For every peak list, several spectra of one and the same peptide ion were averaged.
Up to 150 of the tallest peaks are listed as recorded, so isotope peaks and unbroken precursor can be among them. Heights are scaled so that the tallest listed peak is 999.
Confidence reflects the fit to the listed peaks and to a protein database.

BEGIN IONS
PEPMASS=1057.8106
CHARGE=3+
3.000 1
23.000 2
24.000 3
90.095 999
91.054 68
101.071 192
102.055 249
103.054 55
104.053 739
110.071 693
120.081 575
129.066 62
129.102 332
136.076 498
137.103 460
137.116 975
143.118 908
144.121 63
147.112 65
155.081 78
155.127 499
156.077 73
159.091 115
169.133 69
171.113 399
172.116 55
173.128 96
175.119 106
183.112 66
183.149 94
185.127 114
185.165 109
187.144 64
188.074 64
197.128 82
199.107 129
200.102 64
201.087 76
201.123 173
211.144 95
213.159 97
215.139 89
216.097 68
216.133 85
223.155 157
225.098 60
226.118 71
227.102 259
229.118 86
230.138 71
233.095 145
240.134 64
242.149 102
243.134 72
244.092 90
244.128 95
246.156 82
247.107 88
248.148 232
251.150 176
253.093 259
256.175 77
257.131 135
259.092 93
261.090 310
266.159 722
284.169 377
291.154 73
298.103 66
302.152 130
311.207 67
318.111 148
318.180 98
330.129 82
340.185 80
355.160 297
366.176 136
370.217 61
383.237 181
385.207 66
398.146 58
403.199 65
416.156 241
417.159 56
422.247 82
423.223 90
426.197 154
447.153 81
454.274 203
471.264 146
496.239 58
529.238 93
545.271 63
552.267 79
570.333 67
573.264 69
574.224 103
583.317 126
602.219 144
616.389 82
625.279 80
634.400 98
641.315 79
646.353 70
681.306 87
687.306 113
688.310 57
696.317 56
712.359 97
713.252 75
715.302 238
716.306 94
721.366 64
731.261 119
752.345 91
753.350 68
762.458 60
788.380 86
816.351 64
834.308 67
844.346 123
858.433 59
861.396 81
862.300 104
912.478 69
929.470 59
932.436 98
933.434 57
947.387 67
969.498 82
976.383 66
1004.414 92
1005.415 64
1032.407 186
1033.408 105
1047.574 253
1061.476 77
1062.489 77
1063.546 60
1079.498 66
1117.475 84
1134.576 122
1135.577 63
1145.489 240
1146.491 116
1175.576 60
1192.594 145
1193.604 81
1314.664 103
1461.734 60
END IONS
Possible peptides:
1) GIMEGEYDHLPEQAFY[+42.0106]M[+15.9949]VGSIEEAVEK[+42.0106] (prob. 0.60)
Annotated peaks: 101.07: immonium Q, 102.06: immonium E, 104.05: immonium M, 110.07: immonium H, 120.08: immonium F, 136.08: immonium Y, 143.12: a2, 144.12: a2 isotope, 171.11: b2, 172.12: b2 isotope, 226.12: internal VGS-H2O, 244.13: internal VGS, 302.15: b3, 318.11: internal MEG, 330.13: internal EEA, 340.19: internal LPE, 355.16: internal PEQ, 366.18: internal DHL, 416.16: internal YDH, 417.16: internal YDH isotope, 426.20: internal PEQA, 447.15: internal MEGE, 529.24: internal YDHL, 573.26: internal PEQAF, 1004.41: a9, 1005.42: a9 isotope, 1032.41: b9, 1033.41: b9 isotope, 1145.49: b10, 1146.49: b10 isotope

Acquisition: Origin (species): Escherichia coli. Peptide fragmentation: HCD.